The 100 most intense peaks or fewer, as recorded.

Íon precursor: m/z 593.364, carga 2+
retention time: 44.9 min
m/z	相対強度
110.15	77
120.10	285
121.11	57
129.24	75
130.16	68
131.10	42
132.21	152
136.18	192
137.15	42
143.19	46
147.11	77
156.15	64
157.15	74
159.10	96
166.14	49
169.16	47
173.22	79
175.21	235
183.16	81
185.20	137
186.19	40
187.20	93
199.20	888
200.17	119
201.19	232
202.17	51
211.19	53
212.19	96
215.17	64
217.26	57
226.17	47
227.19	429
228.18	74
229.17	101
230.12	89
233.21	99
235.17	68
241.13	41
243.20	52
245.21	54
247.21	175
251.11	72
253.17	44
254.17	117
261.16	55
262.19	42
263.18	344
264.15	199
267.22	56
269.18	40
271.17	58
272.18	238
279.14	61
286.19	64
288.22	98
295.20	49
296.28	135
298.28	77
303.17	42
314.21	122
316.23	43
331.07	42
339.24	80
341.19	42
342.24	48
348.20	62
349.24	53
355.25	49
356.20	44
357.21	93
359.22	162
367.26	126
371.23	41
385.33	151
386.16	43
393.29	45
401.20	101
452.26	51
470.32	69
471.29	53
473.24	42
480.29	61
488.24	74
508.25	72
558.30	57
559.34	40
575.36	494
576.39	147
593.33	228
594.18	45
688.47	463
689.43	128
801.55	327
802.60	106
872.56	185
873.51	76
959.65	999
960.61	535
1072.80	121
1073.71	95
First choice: ILSALLSEAIR
How sure: confident
Competing matches: none found
Modifications: none; Cleavages seen: 9 of 10; Source protein: Trifunctional enzyme subunit alpha, mitochondrial (410325, A0A7M7R7K7); Residues: 552-562; Species: Apis mellifera; Measured neutral mass: 1184.713 Da
Fragment matches: y1 = 175.21, y2 = 288.22, y3 = 359.22, y5 = 575.36, y6 = 688.47, y7 = 801.55, y8 = 872.56, y9 = 959.65, y10 = 1072.80, b2 = 227.19, b3 = 314.21, b4 = 385.33, y1-H2O = 157.15, y3-NH3 = 342.24, y5-NH3 = 558.30, b3-H2O = 296.28, b4-H2O = 367.26, a2 = 199.20, a3 = 286.19, a4 = 357.21, b4 iso1 = 386.16, y5 iso1 = 576.39, y6 iso1 = 689.43, y7 iso1 = 802.60, y8 iso1 = 873.51, y9 iso1 = 960.61, y10 iso1 = 1073.71

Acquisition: The sample originates from Apis mellifera. Sample conditions: material: hemocytes; extract: cell-surface tryptic shaving peptides. Proteins were proteolysed with trypsin. MS/MS on Orbitrap Exploris 240, fragmentation by HCD. Fragments were measured at unit resolution, so match them within 0.5 m/z.